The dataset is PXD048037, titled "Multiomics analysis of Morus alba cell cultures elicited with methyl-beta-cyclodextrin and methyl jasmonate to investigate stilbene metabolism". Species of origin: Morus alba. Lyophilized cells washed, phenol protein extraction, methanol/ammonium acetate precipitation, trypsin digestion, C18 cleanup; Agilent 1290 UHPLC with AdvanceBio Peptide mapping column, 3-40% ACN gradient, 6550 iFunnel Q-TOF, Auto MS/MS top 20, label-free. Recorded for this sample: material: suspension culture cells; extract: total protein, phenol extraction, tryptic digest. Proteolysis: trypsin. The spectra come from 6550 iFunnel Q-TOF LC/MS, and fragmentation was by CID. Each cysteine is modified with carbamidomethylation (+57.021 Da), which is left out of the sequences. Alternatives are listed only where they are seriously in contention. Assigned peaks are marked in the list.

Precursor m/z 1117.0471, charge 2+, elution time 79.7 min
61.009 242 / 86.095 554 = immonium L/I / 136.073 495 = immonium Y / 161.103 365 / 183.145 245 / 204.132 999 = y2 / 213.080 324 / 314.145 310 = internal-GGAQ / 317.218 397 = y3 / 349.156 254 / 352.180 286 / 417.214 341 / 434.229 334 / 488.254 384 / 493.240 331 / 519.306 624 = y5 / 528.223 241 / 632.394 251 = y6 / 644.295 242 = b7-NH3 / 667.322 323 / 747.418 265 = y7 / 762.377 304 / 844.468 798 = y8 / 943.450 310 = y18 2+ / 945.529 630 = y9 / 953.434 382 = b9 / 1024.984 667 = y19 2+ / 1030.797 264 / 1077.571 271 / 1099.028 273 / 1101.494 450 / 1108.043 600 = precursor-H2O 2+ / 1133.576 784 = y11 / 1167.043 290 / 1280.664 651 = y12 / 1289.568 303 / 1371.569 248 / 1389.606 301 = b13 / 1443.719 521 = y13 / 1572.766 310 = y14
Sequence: LAYGGAQEYFGMTPDLTTLGK (0.99)
Calculated monoisotopic mass: 2232.0773 Da
Precursor error: +1.1 ppm
Share of listed intensity explained: 62%
Bond coverage: 13 of 20
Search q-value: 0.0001
Source protein: glutamate-1-semialdehyde 2,1-aminomutase (L484_008822, W9R5H4)
Neutral mass: 2232.080 Da
Residues whose order the peaks leave open: L1-A2, G4-Q7, G11-M12, G20-K21